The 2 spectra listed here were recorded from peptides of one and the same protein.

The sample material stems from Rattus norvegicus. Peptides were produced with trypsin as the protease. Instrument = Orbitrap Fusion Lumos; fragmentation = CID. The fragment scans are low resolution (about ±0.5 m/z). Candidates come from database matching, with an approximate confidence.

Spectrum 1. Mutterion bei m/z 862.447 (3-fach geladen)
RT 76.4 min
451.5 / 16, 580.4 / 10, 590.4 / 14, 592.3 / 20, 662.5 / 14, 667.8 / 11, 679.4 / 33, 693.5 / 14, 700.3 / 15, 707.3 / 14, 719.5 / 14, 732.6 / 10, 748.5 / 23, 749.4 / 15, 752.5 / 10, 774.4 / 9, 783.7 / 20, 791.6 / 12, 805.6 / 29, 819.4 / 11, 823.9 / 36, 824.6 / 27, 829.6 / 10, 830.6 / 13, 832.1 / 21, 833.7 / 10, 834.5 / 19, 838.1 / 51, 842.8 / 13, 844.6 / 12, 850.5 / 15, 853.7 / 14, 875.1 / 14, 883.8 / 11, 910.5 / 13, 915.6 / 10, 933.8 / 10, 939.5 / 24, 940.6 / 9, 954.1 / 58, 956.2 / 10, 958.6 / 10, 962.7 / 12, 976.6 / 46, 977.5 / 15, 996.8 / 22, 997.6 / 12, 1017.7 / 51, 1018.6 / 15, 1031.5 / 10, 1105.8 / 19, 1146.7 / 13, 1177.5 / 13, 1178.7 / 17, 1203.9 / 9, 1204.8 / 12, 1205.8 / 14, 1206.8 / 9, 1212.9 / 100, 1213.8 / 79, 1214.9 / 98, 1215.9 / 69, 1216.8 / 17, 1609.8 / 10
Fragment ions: y1 (451.5) | y4 (662.5) | y5 (719.5) | y7 (976.6) | y12^2 (823.9) | y14^2 (954.1) | y17^2 (1105.8) | b4 (679.4) | b6 (939.5) | b11 (1609.8) | b11^2 (805.6) | b14^2 (962.7) | y7-H2O (958.6) | b6 iso1 (940.6) | y7 iso1 (977.5)
Peptide candidates: {"[TMTpro]-ATSDMELRQC[Carbamidomethyl]LPC[Carbamidomethyl]GPGGK[TMTpro]": 0.99}

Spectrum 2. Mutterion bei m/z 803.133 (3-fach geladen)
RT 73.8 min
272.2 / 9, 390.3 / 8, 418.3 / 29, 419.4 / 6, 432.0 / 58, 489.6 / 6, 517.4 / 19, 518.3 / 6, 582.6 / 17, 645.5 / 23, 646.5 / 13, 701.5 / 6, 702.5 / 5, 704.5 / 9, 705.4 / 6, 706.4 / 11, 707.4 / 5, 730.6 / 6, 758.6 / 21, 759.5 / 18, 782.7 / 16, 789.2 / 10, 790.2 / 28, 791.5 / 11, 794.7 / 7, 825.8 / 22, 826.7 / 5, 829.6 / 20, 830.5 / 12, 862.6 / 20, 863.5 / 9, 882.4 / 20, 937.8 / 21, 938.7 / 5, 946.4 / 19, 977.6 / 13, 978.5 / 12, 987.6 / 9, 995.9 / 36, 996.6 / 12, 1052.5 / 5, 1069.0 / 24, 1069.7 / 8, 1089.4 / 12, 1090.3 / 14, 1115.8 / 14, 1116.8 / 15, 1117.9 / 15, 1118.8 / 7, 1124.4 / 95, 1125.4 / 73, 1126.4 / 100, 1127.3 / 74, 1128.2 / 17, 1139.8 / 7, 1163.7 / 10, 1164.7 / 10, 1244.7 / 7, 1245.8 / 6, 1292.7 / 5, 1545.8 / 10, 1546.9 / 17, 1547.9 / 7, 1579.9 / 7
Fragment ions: y2 (272.2) | y3 (704.5) | y5 (862.6) | y6 (977.6) | y8 (1163.7) | y8^2 (582.6) | y9 (1292.7) | y12^2 (790.2) | y13^2 (825.8) | y14^2 (882.4) | y15^2 (946.4) | y16^2 (995.9) | b1 (418.3) | b2 (517.4) | b3 (645.5) | b4 (758.6) | b5 (829.6) | b7 (987.6) | b8 (1115.8) | b9 (1244.7) | b12 (1545.8) | b15^2 (1069.0) | a1 (390.3) | a4 (730.6) | y5^2 or y9^3 (432.0) | b1 iso1 (419.4) | b2 iso1 (518.3) | b5 iso1 (830.5) | y5 iso1 (863.5) | b9 iso1 (1245.8)
Peptide candidates: {"[TMTpro]-LVQLAGTQESVDSAK[TMTpro]PR": 0.99}

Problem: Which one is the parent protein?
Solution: Vasopressin-neurophysin 2-copeptin (Avp, P01186).

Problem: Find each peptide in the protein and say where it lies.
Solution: ATSDMELRQCLPCGPGGK (36-53), LVQLAGTQESVDSAKPR (150-166).

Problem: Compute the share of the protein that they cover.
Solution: 35 of 168 amino acid residues (21%).